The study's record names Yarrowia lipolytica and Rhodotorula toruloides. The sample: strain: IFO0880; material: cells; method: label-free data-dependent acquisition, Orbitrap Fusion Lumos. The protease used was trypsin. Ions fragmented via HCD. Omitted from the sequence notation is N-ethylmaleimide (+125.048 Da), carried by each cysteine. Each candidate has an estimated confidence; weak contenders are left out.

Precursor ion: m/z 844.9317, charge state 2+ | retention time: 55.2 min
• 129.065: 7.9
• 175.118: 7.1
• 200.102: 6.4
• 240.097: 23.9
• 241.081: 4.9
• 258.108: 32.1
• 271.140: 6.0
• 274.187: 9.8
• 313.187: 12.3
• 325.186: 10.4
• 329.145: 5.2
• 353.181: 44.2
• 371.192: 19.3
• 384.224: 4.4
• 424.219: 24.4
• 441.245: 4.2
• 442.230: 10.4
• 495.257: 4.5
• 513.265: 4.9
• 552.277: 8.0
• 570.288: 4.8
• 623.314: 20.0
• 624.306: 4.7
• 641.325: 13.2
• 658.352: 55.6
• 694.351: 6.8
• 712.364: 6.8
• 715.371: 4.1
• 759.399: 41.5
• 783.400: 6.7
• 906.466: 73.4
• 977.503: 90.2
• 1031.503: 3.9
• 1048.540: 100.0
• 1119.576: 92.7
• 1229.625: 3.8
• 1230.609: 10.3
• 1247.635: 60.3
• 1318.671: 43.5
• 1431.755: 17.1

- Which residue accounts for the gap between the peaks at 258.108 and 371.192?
  The separation is 113.084, consistent with leucine or isoleucine (L/I) at residue mass 113.084.

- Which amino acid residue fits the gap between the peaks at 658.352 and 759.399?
  Delta = 101.047; match: threonine (T) (residue mass 101.048).

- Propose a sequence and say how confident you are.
  1) EQLAQAAAFTPASEVR, probability 0.99

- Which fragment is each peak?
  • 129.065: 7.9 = n/a
• 175.118: 7.1 = y1
• 200.102: 6.4 = int. AQ
• 240.097: 23.9 = b2-H2O
• 241.081: 4.9 = b2-NH3
• 258.108: 32.1 = b2
• 271.140: 6.0 = int. AQA
• 274.187: 9.8 = y2
• 313.187: 12.3 = int. QLA
• 325.186: 10.4 = n/a
• 329.145: 5.2 = n/a
• 353.181: 44.2 = b3-H2O
• 371.192: 19.3 = b3
• 384.224: 4.4 = int. LAQA
• 424.219: 24.4 = b4-H2O
• 441.245: 4.2 = int. QLAQ
• 442.230: 10.4 = b4
• 495.257: 4.5 = n/a
• 513.265: 4.9 = n/a
• 552.277: 8.0 = b5-H2O
• 570.288: 4.8 = b5
• 623.314: 20.0 = b6-H2O
• 624.306: 4.7 = n/a
• 641.325: 13.2 = b6
• 658.352: 55.6 = y6
• 694.351: 6.8 = b7-H2O
• 712.364: 6.8 = b7
• 715.371: 4.1 = n/a
• 759.399: 41.5 = y7
• 783.400: 6.7 = b8
• 906.466: 73.4 = y8
• 977.503: 90.2 = y9
• 1031.503: 3.9 = n/a
• 1048.540: 100.0 = y10
• 1119.576: 92.7 = y11
• 1229.625: 3.8 = y12-H2O
• 1230.609: 10.3 = y12-NH3
• 1247.635: 60.3 = y12
• 1318.671: 43.5 = y13
• 1431.755: 17.1 = y14

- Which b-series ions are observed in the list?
  b2, b3, b4, b5, b6, b7 and b8.

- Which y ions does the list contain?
  y1, y2, y6, y7, y8, y9, y10, y11, y12, y13 and y14.

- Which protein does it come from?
  BY PROTMAP: gi|472584191|gb|EMS21797.1| RNA-binding protein [Rhodosporidium toruloides NP11] (FGENESH: predicted gene_10.115, A0A0K3CL48, Rhodotorula toruloides), residues 267 to 282; the same sequence is also encoded elsewhere (other genes: 1).

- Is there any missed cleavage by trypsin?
  Missed sites: 0.